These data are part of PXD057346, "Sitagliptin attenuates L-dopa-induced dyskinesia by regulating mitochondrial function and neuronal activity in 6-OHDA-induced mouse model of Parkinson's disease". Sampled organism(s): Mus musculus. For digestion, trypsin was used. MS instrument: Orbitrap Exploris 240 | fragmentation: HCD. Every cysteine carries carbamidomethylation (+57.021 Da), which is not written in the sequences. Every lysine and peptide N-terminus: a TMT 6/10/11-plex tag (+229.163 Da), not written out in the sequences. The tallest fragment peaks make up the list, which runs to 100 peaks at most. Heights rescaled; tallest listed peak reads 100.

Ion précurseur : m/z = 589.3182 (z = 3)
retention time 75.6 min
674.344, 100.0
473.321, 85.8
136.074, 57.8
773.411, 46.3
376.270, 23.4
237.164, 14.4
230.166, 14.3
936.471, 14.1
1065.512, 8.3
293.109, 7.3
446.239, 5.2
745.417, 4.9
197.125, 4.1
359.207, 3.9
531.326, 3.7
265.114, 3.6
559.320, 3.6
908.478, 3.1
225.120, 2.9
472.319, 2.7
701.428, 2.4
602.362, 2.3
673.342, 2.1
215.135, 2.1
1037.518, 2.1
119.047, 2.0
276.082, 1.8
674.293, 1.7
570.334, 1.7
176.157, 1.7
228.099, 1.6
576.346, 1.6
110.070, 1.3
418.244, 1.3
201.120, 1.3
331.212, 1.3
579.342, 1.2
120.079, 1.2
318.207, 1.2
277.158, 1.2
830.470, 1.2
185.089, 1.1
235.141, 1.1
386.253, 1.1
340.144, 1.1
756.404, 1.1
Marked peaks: 376.270 (y1 +K), 473.321 (y2 +P), 237.164 (y2++), 701.428 (y4 +LD), 830.470 (y5 +E), 359.207 (b1 +E), 446.239 (b2 +S), 559.320 (b3 +L), 674.344 (b4 +D), 773.411 (b5 +V), 936.471 (b6 +Y), 1065.512 (b7 +E), 570.334 (y3-H2O), 331.212 (a1), 418.244 (a2), 531.326 (a3), 745.417 (a5), 908.478 (a6), 1037.518 (a7), 201.120 (internal SL), 265.114 (internal YE-CO), 293.109 (internal YE), 136.074 (Imm-Y), 230.166 (tag ion)
Call: ESLDVYELDPK
Confidence: 99%
Formula: C74[13C]8H130N14[15N]2O26 | Calculated monoisotopic mass: 1764.9551 Da | Explained intensity: 91% | Cleavages seen: 9 of 10 | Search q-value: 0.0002 | Source protein: Acid ceramidase (Asah1, Q9WV54) | Location: 299-309 | Species: Mus musculus | Measured neutral mass: 1764.933 Da | Order not shown by the fragments: L8-D9